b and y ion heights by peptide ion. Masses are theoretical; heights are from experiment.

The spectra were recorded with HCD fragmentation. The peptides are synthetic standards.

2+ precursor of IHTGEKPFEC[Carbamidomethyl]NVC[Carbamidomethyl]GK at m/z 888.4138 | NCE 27
(204.134) 16 y2
(251.150) 77 b2
(352.198) 22 b3
(364.165) 51 y3
(463.233) 12 y4
(538.262) 34 b5
(666.357) 41 b6
(706.835) 14 b12++
(737.307) 14 y6
(763.342) 81 y13++
(786.850) 12 b13++
(831.872) 45 y14++
(1110.471) 100 y9
(1238.566) 20 y10
(1412.663) 24 b12
(1424.630) 27 y12
(1525.677) 30 y13

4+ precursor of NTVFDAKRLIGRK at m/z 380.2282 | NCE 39
(147.113) 27 y1
(216.098) 8 b2
(237.163) 2 y4++
(303.214) 2 y2
(314.550) 40 y8+++
(352.893) 10 y9+++
(360.235) 35 y3
(371.756) 72 y6++
(401.916) 9 y10+++
(435.803) 54 y7++
(457.933) 1 b12+++
(471.322) 100 y8++
(473.319) 17 y4
(528.835) 98 y9++
(586.404) 18 y5
(602.370) 46 y10++
(651.904) 2 y11++
(742.505) 2 y6

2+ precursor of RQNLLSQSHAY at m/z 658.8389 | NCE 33
(182.081) 8 y1
(253.118) 8 y2
(285.167) 2 b2
(313.193) 6 b5++
(356.709) 4 b6++
(390.177) 24 y3
(399.210) 4 b3
(420.738) 2 b7++
(464.254) 11 b8++
(477.209) 10 y4
(512.294) 15 b4
(532.783) 92 b9++
(568.302) 65 b10++
(605.268) 2 y5
(625.378) 36 b5
(692.300) 8 y6
(712.410) 16 b6
(805.384) 3 y7
(840.469) 42 b7
(927.501) 100 b8
(1064.560) 5 b9

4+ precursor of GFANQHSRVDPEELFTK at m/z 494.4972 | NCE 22
(205.097) 8 b2
(248.160) 1 y2
(254.660) 1 y4++
(371.513) 4 b10+++
(395.229) 5 y3
(446.878) 1 b12+++
(489.892) 1 b13+++
(508.313) 4 y4
(556.765) 1 b10++
(567.285) 5 y14+++
(590.964) 100 y15+++
(605.292) 2 b11++
(637.356) 5 y5
(639.987) 1 y16+++
(660.843) 1 y11++
(669.813) 6 b12++
(734.334) 7 b13++
(863.451) 7 y7

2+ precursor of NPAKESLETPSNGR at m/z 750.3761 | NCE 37
(175.119) 7 y1
(212.103) 49 b2
(232.140) 5 y2
(283.140) 28 b3
(346.183) 2 y3
(411.235) 5 b4
(433.215) 2 y4
(530.268) 42 y5
(540.278) 10 b5
(609.310) 16 y11++
(627.310) 3 b6
(631.316) 47 y6
(644.828) 3 y12++
(693.355) 17 y13++
(760.358) 41 y7
(873.442) 30 y8
(960.474) 91 y9
(970.484) 2 b9
(1089.517) 100 y10
(1217.612) 46 y11
(1288.649) 16 y12

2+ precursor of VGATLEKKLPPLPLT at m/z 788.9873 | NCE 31
(120.066) 3 y1
(157.097) 9 b2
(228.134) 8 b3
(233.150) 8 y2
(329.182) 8 b4
(330.202) 100 y3
(442.266) 6 b5
(443.286) 4 y4
(519.321) 5 b10++
(540.339) 3 y5
(567.848) 8 b11++
(568.358) 4 y10++
(571.309) 8 b6
(624.390) 23 b12++
(624.900) 14 y11++
(637.392) 78 y6
(672.916) 25 b13++
(675.424) 6 y12++
(699.404) 7 b7
(710.942) 4 y13++
(729.458) 23 b14++
(739.453) 7 y14++
(750.476) 5 y7
(827.499) 17 b8
(878.571) 7 y8
(940.583) 62 b9
(1006.666) 10 y9
(1037.635) 7 b10
(1134.688) 4 b11
(1135.708) 12 y10
(1247.772) 41 b12
(1248.793) 25 y11